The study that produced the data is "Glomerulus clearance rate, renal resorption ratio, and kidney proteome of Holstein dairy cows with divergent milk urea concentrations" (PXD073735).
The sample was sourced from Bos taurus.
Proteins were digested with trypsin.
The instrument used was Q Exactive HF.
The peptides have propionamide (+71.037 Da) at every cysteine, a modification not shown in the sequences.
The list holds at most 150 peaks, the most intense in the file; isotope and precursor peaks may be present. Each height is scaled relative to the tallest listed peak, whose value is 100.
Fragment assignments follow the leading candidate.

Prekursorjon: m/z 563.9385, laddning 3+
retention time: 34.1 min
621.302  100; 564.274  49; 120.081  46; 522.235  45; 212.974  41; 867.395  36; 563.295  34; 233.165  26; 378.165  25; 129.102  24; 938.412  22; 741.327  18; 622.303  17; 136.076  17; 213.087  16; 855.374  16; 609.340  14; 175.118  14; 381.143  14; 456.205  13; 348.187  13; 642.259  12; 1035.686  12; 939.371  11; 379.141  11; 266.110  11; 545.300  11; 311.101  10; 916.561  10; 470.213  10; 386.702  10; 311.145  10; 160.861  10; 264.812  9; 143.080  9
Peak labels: 120.081 -> immonium F | 129.102 -> y1-H2O | 348.187 -> y3 | 470.213 -> b4 | 522.235 -> y4 | 621.302 -> y5 | 622.303 -> y5+i | 642.259 -> b6 | 741.327 -> b7 | 855.374 -> b8 | 938.412 -> b9-H2O
Putative peptide: FNAHGDVNTIVCNSK (very high, 99%)
Formula: C71H112N22O24S; Calculated monoisotopic mass: 1688.7941 Da; Share of listed intensity explained: 43%